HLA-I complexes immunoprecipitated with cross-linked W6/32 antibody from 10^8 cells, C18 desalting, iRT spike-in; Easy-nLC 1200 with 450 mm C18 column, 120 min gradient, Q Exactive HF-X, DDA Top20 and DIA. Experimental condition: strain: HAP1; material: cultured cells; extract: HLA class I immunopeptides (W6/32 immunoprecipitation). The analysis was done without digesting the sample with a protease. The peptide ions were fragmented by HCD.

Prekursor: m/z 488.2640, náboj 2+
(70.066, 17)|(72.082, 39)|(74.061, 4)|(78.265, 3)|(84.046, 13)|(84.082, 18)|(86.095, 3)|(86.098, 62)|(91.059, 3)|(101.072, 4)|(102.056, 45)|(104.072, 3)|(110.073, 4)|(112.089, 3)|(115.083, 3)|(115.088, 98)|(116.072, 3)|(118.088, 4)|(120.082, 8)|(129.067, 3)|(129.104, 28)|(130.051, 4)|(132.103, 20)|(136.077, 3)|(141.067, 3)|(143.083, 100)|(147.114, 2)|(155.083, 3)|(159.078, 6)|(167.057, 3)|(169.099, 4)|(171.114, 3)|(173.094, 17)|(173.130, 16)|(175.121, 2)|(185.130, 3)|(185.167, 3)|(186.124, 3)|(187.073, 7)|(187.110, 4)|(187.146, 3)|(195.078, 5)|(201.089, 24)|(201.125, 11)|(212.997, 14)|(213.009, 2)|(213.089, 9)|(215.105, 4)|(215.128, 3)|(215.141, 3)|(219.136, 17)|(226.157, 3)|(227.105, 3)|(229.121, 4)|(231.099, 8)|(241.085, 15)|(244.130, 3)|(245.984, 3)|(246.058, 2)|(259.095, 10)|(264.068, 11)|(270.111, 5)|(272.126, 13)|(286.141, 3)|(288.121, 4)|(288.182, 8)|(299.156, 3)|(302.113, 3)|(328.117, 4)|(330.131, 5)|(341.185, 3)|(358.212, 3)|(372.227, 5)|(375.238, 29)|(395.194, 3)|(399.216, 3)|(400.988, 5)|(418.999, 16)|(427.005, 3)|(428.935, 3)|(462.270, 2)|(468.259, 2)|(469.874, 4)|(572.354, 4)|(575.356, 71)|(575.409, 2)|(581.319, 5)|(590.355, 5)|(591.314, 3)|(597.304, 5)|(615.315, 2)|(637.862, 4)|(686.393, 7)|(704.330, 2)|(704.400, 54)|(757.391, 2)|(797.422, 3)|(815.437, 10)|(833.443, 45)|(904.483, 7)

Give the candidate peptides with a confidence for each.
#1 AAEESLRSL - very strong

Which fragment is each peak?
132.103: y1, 219.136: y2, 375.238: y3, 575.356: y5, 288.182: y5(2+), 704.400: y6, 833.443: y7, 904.483: y8, 143.083: b2, 272.126: b3, 757.391: b7, 201.125: y2-18, 358.212: y3-17, 686.393: y6-18, 815.437: y7-18, 115.088: a2, 244.130: a3, 173.094: internal AE-28, 201.089: internal AE, 231.099: internal EE-28, 241.085: internal EE-18, 259.095: internal EE, 330.131: internal AEE, 84.046: Imm-E-18, 86.098: Imm-L/I, 102.056: Imm-E, 112.089: Imm-R-17